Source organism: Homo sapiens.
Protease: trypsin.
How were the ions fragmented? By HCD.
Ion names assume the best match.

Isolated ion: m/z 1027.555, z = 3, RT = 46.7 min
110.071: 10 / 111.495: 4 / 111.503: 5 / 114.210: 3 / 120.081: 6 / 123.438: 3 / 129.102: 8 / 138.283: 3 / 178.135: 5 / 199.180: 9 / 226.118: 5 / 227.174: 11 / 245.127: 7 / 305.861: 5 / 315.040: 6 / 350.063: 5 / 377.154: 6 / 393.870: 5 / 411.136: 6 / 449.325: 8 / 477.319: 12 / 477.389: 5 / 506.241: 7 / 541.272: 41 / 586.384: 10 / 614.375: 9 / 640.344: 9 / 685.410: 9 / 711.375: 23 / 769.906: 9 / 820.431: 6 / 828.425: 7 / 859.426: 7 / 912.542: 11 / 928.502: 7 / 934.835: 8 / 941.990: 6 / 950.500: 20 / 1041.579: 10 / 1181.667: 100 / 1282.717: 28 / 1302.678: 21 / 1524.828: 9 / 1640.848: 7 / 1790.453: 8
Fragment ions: 110.071 imm(H), 120.081 imm(F), 129.102 y1-H2O, 199.180 a2, 227.174 b2, 245.127 PF internal, 449.325 a4, 477.319 b4, 541.272 y4, 586.384 a5, 614.375 b5, 640.344 y5, 685.410 b6, 711.375 y6, 769.906 b14-H2O 2+, 820.431 y14 2+, 912.542 b8, 941.990 b17-NH3 2+, 950.500 b17 2+, 1041.579 b9, 1181.667 y10, 1282.717 y11, 1302.678 y23 2+, 1524.828 y13
Match: LLLHHANIESANKDELTPFLLAVHEQK - high
Molecular formula: C139H222N38O41 | Monoisotopic mass: 3079.6455 Da | Protein: Putative ankyrin repeat domain-containing protein 26-like protein (ANKRD26P1, Q6NSI1) | Organism: Homo sapiens | Order taken from the database: L3-H4, N7-I8, S10-K13, E15-L16, P18-L21, H24-K27